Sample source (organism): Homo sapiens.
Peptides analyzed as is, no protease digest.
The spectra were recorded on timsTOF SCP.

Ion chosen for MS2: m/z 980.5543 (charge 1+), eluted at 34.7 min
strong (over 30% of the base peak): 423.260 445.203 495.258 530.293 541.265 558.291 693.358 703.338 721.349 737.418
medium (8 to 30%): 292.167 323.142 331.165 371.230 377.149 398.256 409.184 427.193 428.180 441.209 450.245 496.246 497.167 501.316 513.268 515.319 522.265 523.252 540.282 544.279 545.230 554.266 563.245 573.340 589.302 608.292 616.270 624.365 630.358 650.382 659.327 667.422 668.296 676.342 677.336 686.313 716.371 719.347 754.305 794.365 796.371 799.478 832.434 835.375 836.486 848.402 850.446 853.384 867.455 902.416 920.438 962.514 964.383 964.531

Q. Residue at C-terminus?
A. Residue: leucine or isoleucine (L/I).

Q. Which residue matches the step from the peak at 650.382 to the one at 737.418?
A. The gap is 87.036, which matches serine (S), residue mass 87.032.

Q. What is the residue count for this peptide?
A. 9 residues.

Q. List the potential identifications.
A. GSVSNIYKL, probability 0.99

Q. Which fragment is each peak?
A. 292.167 -> internal YK; 331.165 -> b_4; 423.260 -> y_3; 427.193 -> b_5-H2O; 428.180 -> b_5-NH3; 445.203 -> b_5; 530.293 -> a_6; 540.282 -> b_6-H2O; 541.265 -> b_6-NH3; 558.291 -> b_6; 650.382 -> y_5; 693.358 -> a_7; 703.338 -> b_7-H2O; 721.349 -> b_7; 737.418 -> y_6; 836.486 -> y_7

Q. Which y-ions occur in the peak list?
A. y3, y5, y6 and y7.